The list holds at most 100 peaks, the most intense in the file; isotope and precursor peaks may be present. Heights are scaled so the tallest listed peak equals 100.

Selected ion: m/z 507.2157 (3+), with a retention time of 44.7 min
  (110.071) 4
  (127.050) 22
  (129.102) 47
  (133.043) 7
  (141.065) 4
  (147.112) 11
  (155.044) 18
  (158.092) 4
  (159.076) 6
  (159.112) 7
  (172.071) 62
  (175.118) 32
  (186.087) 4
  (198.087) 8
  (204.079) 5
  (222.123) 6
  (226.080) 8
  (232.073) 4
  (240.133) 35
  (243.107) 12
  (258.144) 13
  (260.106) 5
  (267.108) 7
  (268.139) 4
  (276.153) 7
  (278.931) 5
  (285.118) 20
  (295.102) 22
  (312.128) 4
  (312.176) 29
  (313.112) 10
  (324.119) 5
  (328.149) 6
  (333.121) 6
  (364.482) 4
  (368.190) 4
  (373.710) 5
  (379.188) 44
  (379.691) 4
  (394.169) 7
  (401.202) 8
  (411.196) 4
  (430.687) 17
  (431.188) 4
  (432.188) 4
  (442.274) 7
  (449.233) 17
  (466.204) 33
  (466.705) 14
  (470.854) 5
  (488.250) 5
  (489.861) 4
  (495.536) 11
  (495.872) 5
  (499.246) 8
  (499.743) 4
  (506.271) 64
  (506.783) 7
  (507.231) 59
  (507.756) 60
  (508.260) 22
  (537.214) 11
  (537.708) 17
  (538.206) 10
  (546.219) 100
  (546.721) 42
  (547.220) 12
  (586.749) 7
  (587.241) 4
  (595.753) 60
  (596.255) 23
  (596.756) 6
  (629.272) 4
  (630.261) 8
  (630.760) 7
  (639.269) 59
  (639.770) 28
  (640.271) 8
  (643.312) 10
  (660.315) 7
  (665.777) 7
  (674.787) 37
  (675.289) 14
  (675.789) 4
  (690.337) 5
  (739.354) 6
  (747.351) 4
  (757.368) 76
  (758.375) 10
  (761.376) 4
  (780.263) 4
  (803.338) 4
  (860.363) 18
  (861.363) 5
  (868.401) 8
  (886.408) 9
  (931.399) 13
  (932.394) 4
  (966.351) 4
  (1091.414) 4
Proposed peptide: GNASVC(+57.02)AGC(+57.02)GHHHR (high, 99%)
Bond coverage: 11 of 13 | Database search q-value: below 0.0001 | Stretches of unproven order: G1-N2, G10-H11
Peak identities:
110.071  imm H
133.043  imm C(cam)
141.065  internal AS-H2O
155.044  b2-NH3
158.092  y1-NH3
159.076  internal AS
172.071  b2
175.118  y1
186.087  internal NA
204.079  internal C(+57.02)A-CO
226.080  b3-NH3
232.073  internal C(+57.02)A
243.107  b3
260.106  internal VC(+57.02)
312.128  b4-H2O
312.176  y2
313.112  b4-NH3
411.196  b5-H2O
430.687  y7++
431.188  y7++ isotope
449.233  y3
466.204  y8++
466.705  y8++ isotope
537.708  y9-NH3++
538.206  y9-NH3++ isotope
546.219  y9++
546.721  y9++ isotope
547.220  y9++ 2nd isotope
587.241  y10-NH3++
595.753  y10++
596.255  y10++ isotope
596.756  y10++ 2nd isotope
630.261  y11-H2O++
630.760  y11-H2O++ isotope
639.269  y11++
639.770  y11++ isotope
640.271  y11++ 2nd isotope
643.312  y5
665.777  y12-H2O++
674.787  y12++
675.289  y12++ isotope
675.789  y12++ 2nd isotope
803.338  y6
860.363  y7
861.363  y7 isotope
931.399  y8
Probable co-eluting peptide: KEPPASEEK/2 at m/z 507.76, with y1 147.112, b2 258.144, y2 276.153, y6 660.315, b7 739.354, y7 757.368, b8 868.401, y8 886.408

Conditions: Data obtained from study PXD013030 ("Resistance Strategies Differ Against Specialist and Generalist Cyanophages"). Sample details: organism: Synechococcus; treatment: cyanophage infection. Proteins were proteolysed with trypsin. Spectra from Q Exactive, fragmentation method HCD.